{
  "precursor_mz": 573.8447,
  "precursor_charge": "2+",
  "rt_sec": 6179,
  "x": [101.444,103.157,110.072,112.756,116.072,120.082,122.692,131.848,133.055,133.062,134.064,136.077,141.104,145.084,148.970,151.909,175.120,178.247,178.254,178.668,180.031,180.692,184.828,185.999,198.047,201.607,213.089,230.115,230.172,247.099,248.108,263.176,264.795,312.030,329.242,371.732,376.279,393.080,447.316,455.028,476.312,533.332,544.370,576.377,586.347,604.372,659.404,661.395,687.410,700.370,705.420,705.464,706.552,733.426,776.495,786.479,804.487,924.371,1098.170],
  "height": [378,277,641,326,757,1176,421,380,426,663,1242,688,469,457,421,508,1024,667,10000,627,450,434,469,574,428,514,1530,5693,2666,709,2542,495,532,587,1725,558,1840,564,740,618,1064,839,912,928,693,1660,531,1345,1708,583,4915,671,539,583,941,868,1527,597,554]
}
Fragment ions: 133.062 (y1 +N), 230.115 (y2 +P), 329.242 (b1 +(+229.16)-V), 476.312 (b2 +F), 533.332 (b3 +G), 604.372 (b4 +A), 705.420 (b5 +T), 804.487 (b6 +V), 213.089 (y2-NH3), 687.410 (b5-H2O), 786.479 (b6-H2O), 576.377 (a4), 776.495 (a6), 120.082 (Imm-F), 230.172 (tag ion)
Sequences that fit:
  (+229.16)-VFGATVIPN: very high
Modified residues: a TMT 6/10/11-plex tag on the N-terminus; Chemical formula: C51[13C]4H88N11[15N]O14; Explained intensity: 42%; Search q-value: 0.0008; Source protein: DNA-directed RNA polymerase subunit beta (rpoB, B8G1V8); Residues: 155-163; Species: Desulfitobacterium hafniense; Precursor neutral mass: 1145.675 Da; Peptide ends: one end was not made by the enzyme

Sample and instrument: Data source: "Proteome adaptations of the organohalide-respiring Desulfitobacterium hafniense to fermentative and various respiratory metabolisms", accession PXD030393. Derived from Desulfitobacterium hafniense DCB-2. Experimental condition: strain: DCB-2; material: cells; extract: OFF-Gel peptide fraction; fraction: 04. Protease for the digest: trypsin. Mass spectrometer Orbitrap Fusion Lumos, fragmentation HCD.